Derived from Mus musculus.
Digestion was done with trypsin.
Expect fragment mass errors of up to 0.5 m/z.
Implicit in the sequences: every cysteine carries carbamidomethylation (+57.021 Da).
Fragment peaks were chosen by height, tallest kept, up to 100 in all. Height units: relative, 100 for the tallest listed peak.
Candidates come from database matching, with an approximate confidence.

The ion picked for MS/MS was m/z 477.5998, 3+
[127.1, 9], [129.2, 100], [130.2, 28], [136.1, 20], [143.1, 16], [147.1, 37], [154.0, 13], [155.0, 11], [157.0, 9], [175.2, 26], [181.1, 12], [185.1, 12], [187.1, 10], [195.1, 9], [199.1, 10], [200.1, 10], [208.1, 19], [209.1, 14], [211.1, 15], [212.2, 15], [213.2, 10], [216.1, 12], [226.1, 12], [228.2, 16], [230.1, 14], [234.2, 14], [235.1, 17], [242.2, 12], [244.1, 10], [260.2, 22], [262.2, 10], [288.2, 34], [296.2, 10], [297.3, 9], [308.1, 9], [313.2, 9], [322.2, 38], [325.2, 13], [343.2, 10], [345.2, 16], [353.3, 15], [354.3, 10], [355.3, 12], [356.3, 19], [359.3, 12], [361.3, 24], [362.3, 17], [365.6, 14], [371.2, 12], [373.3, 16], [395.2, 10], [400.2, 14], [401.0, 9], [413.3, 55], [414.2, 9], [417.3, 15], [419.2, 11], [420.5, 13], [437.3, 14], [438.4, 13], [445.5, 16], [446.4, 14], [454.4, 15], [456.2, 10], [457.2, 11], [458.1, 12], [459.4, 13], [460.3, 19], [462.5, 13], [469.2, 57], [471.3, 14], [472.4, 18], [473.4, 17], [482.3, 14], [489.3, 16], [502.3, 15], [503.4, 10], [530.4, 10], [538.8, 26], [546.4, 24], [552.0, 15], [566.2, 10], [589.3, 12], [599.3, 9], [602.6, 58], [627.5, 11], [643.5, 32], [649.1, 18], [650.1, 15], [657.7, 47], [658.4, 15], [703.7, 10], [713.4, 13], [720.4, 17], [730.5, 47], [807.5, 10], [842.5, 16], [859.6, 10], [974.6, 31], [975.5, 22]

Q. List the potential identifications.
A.
- VQTKDQEIQTLK (0.99)

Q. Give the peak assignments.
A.
mz,ion
147.1,y(1)+
260.2,y(2)+
361.3,y(3)+
489.3,y(4)+
859.6,y(7)+
974.6,y(8)+
552.0,y(9)++
228.2,b(2)+
457.2,b(4)+
129.2,y(1)-H2O+
602.6,y(10)++ or y(5)+
975.5,y(8)+ M+1

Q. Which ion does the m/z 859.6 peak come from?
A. The signal at m/z 859.6 corresponds to y(7)+, namely the last 7 residues (QEIQTLK), charge 1+.